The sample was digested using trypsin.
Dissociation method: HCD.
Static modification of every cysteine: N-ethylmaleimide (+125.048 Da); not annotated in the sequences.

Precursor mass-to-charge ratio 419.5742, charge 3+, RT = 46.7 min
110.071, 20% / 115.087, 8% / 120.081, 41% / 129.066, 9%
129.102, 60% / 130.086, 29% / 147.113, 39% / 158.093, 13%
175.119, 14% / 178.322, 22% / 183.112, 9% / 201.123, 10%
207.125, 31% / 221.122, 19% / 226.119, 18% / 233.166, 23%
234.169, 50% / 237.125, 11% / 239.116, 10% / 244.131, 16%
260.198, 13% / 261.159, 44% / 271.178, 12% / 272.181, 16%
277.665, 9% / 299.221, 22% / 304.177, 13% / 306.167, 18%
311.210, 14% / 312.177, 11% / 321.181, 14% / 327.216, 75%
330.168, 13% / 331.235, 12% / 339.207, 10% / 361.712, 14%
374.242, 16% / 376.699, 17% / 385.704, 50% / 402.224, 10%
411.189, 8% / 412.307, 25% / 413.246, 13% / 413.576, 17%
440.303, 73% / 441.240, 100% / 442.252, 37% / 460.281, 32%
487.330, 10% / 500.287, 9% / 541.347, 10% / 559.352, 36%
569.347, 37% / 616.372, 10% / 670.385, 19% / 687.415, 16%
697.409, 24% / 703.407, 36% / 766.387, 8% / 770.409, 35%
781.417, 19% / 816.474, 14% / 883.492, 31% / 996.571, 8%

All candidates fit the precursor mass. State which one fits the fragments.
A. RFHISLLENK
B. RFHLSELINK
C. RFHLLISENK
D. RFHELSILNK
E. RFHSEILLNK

B - RFHLSELINK. b and y ions matched to peaks: 11 for A, 16 for B, 10 for C, 12 for D and 12 for E.

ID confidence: confident, 99%
Matched peaks: 110.07 = H immonium | 120.08 = F immonium | 129.10 = y1-H2O | 130.09 = y1-NH3 | 147.11 = y1 | 183.11 = LS-H2O internal | 201.12 = LS internal | 221.12 = b3(2+) | 244.13 = y2-NH3 | 261.16 = y2 | 277.67 = b4(2+) | 304.18 = b2 | 312.18 = b5-H2O(2+) | 321.18 = b5(2+) | 330.17 = LSE internal | 374.24 = y3 | 376.70 = b6-H2O(2+) | 385.70 = b6(2+) | 413.25 = a3 | 413.58 = prec-H2O(3+) | 441.24 = b3 | 442.25 = b7(2+) | 487.33 = y4 | 616.37 = y5 | 703.41 = y6 | 770.41 = b6 | 816.47 = y7 | 883.49 = b7 | 996.57 = b8
Likely interfering peptide: RAVLEQVEALK (3+, m/z 419.25): 260.20 = y2 | 327.22 = b3 | 331.24 = y3 | 440.30 = b4 | 460.28 = y4 | 559.35 = y5 | 569.35 = b5 | 697.41 = b6